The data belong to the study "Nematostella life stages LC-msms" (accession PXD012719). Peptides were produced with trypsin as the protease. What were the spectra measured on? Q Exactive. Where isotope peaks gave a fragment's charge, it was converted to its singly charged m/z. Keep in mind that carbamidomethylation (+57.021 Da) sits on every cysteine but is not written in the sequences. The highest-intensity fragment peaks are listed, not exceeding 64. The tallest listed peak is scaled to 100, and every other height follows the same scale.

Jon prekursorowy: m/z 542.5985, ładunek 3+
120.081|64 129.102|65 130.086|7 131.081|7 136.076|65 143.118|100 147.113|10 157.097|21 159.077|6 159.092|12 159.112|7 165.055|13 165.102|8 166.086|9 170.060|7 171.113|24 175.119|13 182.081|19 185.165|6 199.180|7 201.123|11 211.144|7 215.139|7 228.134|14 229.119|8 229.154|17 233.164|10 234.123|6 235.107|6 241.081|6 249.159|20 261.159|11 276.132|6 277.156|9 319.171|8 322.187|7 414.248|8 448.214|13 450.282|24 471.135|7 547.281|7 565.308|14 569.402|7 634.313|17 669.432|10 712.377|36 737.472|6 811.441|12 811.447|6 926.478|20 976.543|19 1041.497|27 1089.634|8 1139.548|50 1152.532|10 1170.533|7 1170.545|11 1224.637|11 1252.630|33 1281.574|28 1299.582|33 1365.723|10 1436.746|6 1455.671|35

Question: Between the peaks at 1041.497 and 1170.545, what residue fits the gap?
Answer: The spacing of 129.048 matches glutamate (E), whose residue mass is 129.043.

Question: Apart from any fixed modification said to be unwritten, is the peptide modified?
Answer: No, none to report.

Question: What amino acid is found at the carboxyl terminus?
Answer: R, that is, arginine.

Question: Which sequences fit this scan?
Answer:
  GIGVEEDDVFDKFR | 0.99

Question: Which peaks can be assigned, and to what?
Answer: 120.08 -> immonium F | 129.10 -> internal-GV-CO | 143.12 -> a2 | 157.10 -> internal-GV | 171.11 -> b2 | 175.12 -> y1 | 201.12 -> internal-VE-CO | 228.13 -> b3 | 229.12 -> internal-VE | 322.19 -> y2 | 450.28 -> y3 | 565.31 -> y4 | 712.38 -> y5 | 811.45 -> y6 | 926.48 -> y7 | 1041.50 -> y8 | 1152.53 -> y9-H2O | 1170.55 -> y9 | 1281.57 -> y10-H2O | 1299.58 -> y10 | 1455.67 -> y12

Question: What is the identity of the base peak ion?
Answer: The ion a2 accounts for m/z 143.118: the first 2 residues (GI), charge 1+, minus CO.

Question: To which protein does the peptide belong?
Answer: Calcium homeostasis endoplasmic reticulum protein (NEMVEDRAFT_v1g238907, A7RKB9), residues 829 to 842 (other genes whose proteins hold it: 1).

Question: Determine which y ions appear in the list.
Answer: y1, y2, y3, y4, y5, y6, y7, y8, y9, y10 and y12.

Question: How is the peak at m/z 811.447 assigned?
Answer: m/z 811.447 = y6; the last 6 residues (VFDKFR), charge 1+.